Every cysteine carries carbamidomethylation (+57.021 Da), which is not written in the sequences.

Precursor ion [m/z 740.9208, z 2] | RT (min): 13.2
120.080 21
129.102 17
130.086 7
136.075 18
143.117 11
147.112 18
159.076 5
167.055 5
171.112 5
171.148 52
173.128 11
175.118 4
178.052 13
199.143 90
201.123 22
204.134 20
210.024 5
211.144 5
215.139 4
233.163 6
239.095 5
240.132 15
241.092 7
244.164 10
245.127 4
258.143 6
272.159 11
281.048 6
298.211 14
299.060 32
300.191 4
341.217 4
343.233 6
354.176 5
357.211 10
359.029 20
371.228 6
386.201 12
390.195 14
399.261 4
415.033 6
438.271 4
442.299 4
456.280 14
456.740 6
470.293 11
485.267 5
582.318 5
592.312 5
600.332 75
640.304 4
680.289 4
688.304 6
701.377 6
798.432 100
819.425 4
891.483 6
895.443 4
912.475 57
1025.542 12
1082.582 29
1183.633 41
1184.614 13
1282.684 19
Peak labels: y8 798.432; b2 199.143; y6 600.332; y9 912.475; a2 171.148; y12 1183.633; y11 1082.582; int(VT) 201.123; y2 204.134; y13 1282.684; y1 147.112; y1-H2O 129.102; int(VTG-H2O) 240.132; y4 390.195; b5 456.280; b3 298.211; y10 1025.542; int(TGIN) 386.201; int(TGI) 272.159; int(GI-CO) 143.117; int(VT-CO) 173.128; int(VVTG) 357.211; y1-NH3 130.086; int(VTG) 258.143; y9++ 456.740; y7 701.377; int(VTGI) 371.228; int(TG) 159.076; y5-H2O 485.267; y12++ 592.312; int(GI) 171.112; y6-H2O 582.318; int(PL) 211.144; y9-NH3 895.443; b5-H2O 438.271; int(VVT) 300.191; b4 399.261
Peptide call: VVVTGINPTPLGEGK, 99%
Formula: C66H113N17O21; Calculated monoisotopic mass: 1479.8297 Da; Mass error: -1.8 ppm; Matched intensity: 76%; Bonds covered: 11 of 14; Protein: formate--tetrahydrofolate ligase (fthS, Q54G53); Position in protein: 71-85; Cleavage: one end was not made by the enzyme; Order not shown by the fragments: P10-L11, G12-E13

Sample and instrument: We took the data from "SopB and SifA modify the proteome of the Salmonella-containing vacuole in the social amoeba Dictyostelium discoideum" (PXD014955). Species in the dataset: Dictyostelium discoideum and Salmonella enterica subsp. enterica serovar Typhimurium str. 14028S. Vacuole-enriched fractions run on NuPAGE 4-12% gel, each lane cut into 10 slices, reduced, alkylated, in-gel trypsin digestion, C18 desalting; nano-LC (EASY-nLC 1000, 15 cm C18, 30 min gradient) on Q Exactive Plus, DDA top-10 HCD. Experimental condition: fraction: gel slice 4. The protein sample was treated with trypsin for digestion. Method used for fragmentation: HCD.